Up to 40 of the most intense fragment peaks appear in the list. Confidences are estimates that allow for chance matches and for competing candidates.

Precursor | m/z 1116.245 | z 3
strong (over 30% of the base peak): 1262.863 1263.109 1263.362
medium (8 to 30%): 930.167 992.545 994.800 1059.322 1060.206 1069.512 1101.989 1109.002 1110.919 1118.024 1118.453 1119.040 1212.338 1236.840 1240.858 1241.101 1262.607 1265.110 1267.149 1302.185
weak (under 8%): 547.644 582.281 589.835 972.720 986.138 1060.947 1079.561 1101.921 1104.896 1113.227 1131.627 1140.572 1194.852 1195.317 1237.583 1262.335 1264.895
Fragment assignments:
589.835 → y11(2+)
1267.149 → b24(2+)
Candidate: GLSDGEWQLVLNAWGKVEADVAGHGQEVLIR (0.55)
Precursor neutral mass: 3345.713 Da

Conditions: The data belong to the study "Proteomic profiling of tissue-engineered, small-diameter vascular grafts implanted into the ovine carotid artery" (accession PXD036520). Organism of origin: Ovis aries. Cleavage enzyme: trypsin. Source instrument: timsTOF Pro.